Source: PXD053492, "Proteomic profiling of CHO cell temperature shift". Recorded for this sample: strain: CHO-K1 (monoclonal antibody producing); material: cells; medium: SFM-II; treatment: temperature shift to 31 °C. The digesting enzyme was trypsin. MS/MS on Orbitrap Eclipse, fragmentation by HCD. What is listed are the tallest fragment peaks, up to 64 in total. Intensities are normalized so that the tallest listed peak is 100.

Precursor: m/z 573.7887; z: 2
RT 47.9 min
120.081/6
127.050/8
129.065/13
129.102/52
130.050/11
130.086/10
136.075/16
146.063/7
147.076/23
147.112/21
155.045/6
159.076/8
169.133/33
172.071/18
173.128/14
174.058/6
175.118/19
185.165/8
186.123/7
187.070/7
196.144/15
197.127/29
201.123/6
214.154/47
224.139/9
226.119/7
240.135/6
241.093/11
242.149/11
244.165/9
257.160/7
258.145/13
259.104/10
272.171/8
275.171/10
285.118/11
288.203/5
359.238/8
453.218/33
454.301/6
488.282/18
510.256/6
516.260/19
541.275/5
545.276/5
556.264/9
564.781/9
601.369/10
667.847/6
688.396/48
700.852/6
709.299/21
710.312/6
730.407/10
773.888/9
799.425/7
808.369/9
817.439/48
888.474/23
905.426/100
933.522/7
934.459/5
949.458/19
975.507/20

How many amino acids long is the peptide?
Its length is 11 residues.

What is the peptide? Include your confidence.
- GNSAESIEAIR (prob. 99%)

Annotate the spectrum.
y_6 688.396, y_7 817.439, y_8 888.474, y_9 975.507, y_1 175.118, b_2 172.071, y_4 488.282, b_3-H2O 241.093, y_5 601.369, b_3 259.104, precursor-H2O 2+ 564.781, y_3 359.238, y_7-H2O 799.425, b_2-NH3 155.045, y_10 2+ 545.276, y_2 288.203

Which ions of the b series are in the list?
b2 and b3.

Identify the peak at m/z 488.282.
The peak at m/z 488.282 comes from y_4, that is, the last 4 residues (EAIR), charge 1+.

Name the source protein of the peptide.
Dynamin-like GTPase OPA1, mitochondrial (Opa1, A0A9J7FY79), residues 637 to 647.